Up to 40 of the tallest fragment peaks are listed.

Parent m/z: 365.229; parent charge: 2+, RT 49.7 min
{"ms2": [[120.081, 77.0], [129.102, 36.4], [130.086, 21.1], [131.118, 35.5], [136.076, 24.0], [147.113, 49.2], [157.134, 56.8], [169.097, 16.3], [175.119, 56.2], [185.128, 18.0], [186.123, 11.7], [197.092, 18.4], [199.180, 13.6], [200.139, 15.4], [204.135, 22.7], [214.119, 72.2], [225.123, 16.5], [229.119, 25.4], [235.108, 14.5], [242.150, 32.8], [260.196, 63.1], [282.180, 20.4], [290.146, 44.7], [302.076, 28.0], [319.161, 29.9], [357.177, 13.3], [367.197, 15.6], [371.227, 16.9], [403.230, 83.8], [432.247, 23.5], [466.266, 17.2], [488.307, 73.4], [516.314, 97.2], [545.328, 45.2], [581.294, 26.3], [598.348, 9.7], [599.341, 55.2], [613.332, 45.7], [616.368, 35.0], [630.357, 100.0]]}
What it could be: {"ALGVEIK": "strong, 95%"}
Elemental formula: C33H60N8O10
Bond coverage: 4 of 6
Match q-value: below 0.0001
Source protein: UPF0237 protein BSQ50_00285 (BSQ50_00285, A0A3S6QSN6)
Precursor neutral mass: 728.443 Da
Stretches of unproven order: A1-L2, V4-E5
Peak labels: 147.113: y1, 260.196: y2, 488.307: y4, 545.328: y5, 185.128: b2, 242.150: b3, 129.102: y1-H2O, 130.086: y1-NH3, 371.227: y3-H2O, 157.134: a2

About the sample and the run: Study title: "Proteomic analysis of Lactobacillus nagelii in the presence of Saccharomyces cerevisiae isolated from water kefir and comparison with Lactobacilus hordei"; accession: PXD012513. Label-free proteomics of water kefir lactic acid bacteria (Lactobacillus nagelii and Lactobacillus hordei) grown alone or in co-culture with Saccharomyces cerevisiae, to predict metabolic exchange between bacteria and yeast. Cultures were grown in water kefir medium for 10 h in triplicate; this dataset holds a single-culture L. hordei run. Cultures TCA-precipitated, acetone washed, urea lysis with glass-bead disruption, DTT reduction, chloroacetamide alkylation, trypsin digestion, C18 desalting; nanoLC C18 120 min gradient on Q Exactive HF, data-dependent HCD, label-free. Sample details: organism: Liquorilactobacillus hordei; strain: TMW 1.1822; material: whole culture cells; treatment: none (single culture); time: 10 hour; medium: water kefir medium. Protein digestion was performed with trypsin. The mass spectrometer used was Q Exactive HF, with HCD as the fragmentation method.